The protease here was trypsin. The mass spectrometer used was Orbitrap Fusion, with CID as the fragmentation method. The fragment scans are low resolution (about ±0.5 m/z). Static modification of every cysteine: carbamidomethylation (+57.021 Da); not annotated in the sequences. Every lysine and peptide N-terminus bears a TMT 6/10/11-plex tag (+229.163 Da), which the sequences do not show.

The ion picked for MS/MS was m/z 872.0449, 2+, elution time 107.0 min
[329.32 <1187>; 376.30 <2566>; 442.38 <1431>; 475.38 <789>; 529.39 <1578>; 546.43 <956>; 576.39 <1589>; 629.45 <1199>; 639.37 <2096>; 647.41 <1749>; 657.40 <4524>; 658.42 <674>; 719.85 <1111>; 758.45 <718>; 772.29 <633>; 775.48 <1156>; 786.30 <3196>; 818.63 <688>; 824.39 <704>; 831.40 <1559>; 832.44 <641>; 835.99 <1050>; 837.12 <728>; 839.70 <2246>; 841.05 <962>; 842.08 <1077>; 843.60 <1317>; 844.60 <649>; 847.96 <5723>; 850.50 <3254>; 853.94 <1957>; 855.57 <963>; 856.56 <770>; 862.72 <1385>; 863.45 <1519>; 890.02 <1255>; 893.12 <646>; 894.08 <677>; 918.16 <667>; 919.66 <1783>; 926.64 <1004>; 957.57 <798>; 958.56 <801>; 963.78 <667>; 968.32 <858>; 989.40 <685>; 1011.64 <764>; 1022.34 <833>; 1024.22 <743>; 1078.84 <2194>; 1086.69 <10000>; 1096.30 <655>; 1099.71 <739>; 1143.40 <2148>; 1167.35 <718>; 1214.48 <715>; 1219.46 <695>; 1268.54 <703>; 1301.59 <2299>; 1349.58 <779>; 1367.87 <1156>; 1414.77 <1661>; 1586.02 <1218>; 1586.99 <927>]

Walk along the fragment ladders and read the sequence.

Precursor record: m/z 872.0449 | charge 2+ | neutral mass 1742.075 Da.

Start at 19.018 (water plus a proton) and follow the y series from the C-terminus:
y1 376.30: +357.28 = K(+229.16)
y2 475.38: +99.08 = V
y3 576.39: +101.01 = T
y4 647.41: +71.02 = A
y5 775.48: +128.07 = Q
y? 1086.69: +311.21 = unidentified residues
y? 1414.77: +328.08 = unidentified residues
Beyond the last y ion, up to the whole peptide (MH+): 328.31 = V with the terminal +229.16

b ladder, read from the N-terminal end, beginning with a proton (1.007):
b1 329.32: +328.31 = V with the terminal +229.16
b2 442.38: +113.06 = L/I
b3 529.39: +87.01 = S
b4 657.40: +128.01 = Q
b? 1367.87: +710.47 = unidentified residues
(MH+ - H2O) less the final b ion: 357.20 = K(+229.16)

Result: VLSQ[gap 311.21]QATVK, incomplete where a mass is shown. L = Leu or Ile.

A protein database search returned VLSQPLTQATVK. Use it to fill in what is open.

The gap of 311.21 is PLT, calculated 311.185.
Total: 1742.071 Da calculated, 1742.075 Da from the precursor.

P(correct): 99%
Peak annotations:
376.30: y1
475.38: y2
576.39: y3
647.41: y4
775.48: y5
1086.69: y8
1414.77: y11
329.32: b1
442.38: b2
529.39: b3
657.40: b4
1367.87: b11
758.45: y5-NH3
639.37: b4-H2O
850.50: b6-NH3
629.45: a4 or y4-H2O
658.42: b4 13C